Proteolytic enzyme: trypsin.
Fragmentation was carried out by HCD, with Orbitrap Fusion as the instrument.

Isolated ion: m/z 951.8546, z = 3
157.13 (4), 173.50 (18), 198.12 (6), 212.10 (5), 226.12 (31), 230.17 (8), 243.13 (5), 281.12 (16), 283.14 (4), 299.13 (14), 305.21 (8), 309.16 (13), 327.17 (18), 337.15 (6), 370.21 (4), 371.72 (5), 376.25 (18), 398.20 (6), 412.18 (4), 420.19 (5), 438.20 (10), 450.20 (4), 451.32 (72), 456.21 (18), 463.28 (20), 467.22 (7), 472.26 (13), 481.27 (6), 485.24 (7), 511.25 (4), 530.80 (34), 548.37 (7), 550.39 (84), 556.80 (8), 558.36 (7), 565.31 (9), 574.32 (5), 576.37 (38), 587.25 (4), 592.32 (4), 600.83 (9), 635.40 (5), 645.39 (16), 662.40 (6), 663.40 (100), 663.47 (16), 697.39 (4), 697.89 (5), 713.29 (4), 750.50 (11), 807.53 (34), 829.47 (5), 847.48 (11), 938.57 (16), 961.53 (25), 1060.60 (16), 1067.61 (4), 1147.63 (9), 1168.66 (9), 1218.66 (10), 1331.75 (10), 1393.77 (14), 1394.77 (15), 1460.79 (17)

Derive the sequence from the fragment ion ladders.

Charge 3+ and m/z 951.8546 put the neutral mass of the precursor at 2852.542 Da.

Starting from water plus a proton (19.018), the y series reads from the C-terminus:
y1 451.32: +432.30 = K(+304.21)
y2 550.39: +99.07 = V
y3 663.47: +113.08 = L/I
y4 750.50: +87.03 = S
y5 807.53: +57.03 = G
y6 938.57: +131.04 = M
y7 1067.61: +129.04 = E
y8 1168.66: +101.05 = T
y10 1393.77: +225.11 = a gap, perhaps P + Q
What is left from the last y ion to MH+: 1459.78 = an unresolved gap

With a proton (1.007) as the starting point, the b ladder from the N-terminus reads:
b1 376.25: +375.24 = A with the terminal +304.21
b2 463.28: +87.03 = S
b3 576.37: +113.09 = L/I
b4 663.40: +87.03 = S
b6 847.48: +184.08 = a gap, perhaps P + S
b7 961.53: +114.05 = N
b8 1060.60: +99.07 = V
b9 1147.63: +87.03 = S
b10 1218.66: +71.03 = A
b11 1331.75: +113.09 = L/I
b12 1460.79: +129.04 = E

What the steps support is (+304.21)-ASLS(184.08 Da)NVSALE(225.11 Da)TEMGSLVK(+304.21); they leave the rest open. Read L as L or I.

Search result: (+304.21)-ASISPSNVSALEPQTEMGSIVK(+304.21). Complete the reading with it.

184.08 = PS (calculated 184.085)
225.11 = PQ (calculated 225.111)
Whole peptide: calculated 2852.545 Da, measured 2852.542.

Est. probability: 99%
Marked peaks:
| m/z | ion |
|---|---|
| 198.12 | internal PQ-CO |
| 226.12 | internal PQ |
| 243.13 | internal LE |
| 281.12 | internal PSN-H2O |
| 299.13 | internal PSN |
| 305.21 | whole tag |
| 309.16 | internal PQT-H2O |
| 327.17 | internal PQT |
| 376.25 | b1 |
| 398.20 | internal PSNV |
| 451.32 | y1 |
| 456.21 | internal EPQT |
| 463.28 | b2 |
| 485.24 | internal PSNVS |
| 548.37 | a3 |
| 550.39 | y2 |
| 558.36 | b3-H2O |
| 576.37 | b3 |
| 587.25 | internal PQTEM |
| 635.40 | a4 |
| 645.39 | b4-H2O |
| 663.40 | b4 |
| 663.47 | y3 |
| 697.39 | y10++ |
| 697.89 | y10++ M+1 |
| 750.50 | y4 |
| 807.53 | y5 |
| 829.47 | b6-H2O |
| 847.48 | b6 |
| 938.57 | y6 |
| 961.53 | b7 |
| 1060.60 | b8 |
| 1067.61 | y7 |
| 1147.63 | b9 |
| 1168.66 | y8 |
| 1218.66 | b10 |
| 1331.75 | b11 |
| 1393.77 | y10 |
| 1394.77 | y10 M+1 |
| 1460.79 | b12 |